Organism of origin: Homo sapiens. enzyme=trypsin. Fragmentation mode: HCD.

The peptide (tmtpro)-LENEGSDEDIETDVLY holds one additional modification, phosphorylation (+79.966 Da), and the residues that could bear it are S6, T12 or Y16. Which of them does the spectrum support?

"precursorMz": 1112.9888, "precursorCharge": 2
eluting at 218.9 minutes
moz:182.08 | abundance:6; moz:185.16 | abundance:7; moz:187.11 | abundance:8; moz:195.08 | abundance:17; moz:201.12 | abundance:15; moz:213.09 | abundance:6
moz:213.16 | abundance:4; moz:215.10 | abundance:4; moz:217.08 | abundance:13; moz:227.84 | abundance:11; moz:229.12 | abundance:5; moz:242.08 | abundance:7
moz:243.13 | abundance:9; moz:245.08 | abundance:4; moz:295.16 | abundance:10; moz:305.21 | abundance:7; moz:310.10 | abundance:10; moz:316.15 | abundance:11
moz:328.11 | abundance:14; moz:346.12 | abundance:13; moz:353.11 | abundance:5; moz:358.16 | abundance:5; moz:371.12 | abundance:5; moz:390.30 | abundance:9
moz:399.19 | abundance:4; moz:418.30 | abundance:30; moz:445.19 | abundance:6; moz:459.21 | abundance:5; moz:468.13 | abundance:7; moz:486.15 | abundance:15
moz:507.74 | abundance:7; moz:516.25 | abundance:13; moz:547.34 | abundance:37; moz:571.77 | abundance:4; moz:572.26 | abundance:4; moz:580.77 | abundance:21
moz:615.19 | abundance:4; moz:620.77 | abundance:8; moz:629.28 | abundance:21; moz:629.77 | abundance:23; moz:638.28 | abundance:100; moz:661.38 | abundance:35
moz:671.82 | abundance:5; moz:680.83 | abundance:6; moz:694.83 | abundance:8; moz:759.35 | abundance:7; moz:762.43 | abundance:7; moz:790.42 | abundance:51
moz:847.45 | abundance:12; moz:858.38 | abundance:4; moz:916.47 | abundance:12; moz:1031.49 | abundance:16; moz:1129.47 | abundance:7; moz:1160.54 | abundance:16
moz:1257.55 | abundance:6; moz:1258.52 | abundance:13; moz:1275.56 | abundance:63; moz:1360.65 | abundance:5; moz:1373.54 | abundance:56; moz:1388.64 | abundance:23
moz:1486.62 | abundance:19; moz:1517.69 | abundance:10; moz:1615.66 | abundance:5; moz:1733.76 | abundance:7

It is on S6, making the peptide (tmtpro)-LENEGS(ph)DEDIETDVLY. Ion(s) b8 at 1258.52, b9 at 1373.54 and b10 at 1486.62: match for S6, no match for T12. Localization to S6 is in line with b8 at 1258.52, b9 at 1373.54 and b10 at 1486.62; localization to Y16 is not.

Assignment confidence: 0.99
Peaks accounted for: 182.08 (y1) | 185.16 (internal-VL-28) | 187.11 (internal-DV-28) | 201.12 (internal-DI-28) | 213.16 (internal-VL) | 215.10 (internal-DV) | 217.08 (internal-TD) | 229.12 (internal-DI) | 243.13 (internal-IE) | 245.08 (internal-DE) | 295.16 (y2) | 305.21 (tag ion) | 316.15 (internal-TDV) | 328.11 (internal-ETD-18) | 346.12 (internal-ETD) | 358.16 (internal-EDI) | 390.30 (a1) | 418.30 (b1) | 445.19 (internal-ETDV) | 459.21 (internal-DIET) | 547.34 (b2) | 661.38 (b3) | 762.43 (a4) | 790.42 (b4) | 847.45 (b5) | 916.47 (b6-98) | 1031.49 (b7-98) | 1129.47 (b7) | 1160.54 (b8-98) | 1258.52 (b8) | 1275.56 (b9-98) | 1373.54 (b9) | 1388.64 (b10-98) | 1486.62 (b10) | 1517.69 (b11-98) | 1615.66 (b11) | 1733.76 (b13-98)